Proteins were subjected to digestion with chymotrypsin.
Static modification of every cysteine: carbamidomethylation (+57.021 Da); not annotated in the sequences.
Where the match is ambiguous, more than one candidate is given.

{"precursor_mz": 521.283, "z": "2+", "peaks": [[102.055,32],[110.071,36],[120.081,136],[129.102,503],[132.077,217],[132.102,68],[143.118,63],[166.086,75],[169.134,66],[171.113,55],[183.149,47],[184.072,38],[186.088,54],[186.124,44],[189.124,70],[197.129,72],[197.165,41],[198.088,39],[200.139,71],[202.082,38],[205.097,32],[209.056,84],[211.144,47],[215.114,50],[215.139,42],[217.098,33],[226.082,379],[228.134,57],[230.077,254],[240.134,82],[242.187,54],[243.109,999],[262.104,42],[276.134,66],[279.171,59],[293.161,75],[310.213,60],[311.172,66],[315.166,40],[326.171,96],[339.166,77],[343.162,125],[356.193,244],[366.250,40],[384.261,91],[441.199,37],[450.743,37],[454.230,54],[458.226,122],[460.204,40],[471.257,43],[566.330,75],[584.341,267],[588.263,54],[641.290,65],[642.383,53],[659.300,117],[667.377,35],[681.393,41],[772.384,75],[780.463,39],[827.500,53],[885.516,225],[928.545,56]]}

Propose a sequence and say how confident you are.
{"DNLKIPVEN": "99%"}

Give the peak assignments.
262.104 y2 | 458.226 y4 | 230.077 b2 | 343.162 b3 | 471.257 b4 | 584.341 b5 | 681.393 b6 | 780.463 b7 | 441.199 y4-NH3 | 454.230 b4-NH3 | 566.330 b5-H2O | 202.082 a2 | 315.166 a3 | 102.055 immonium E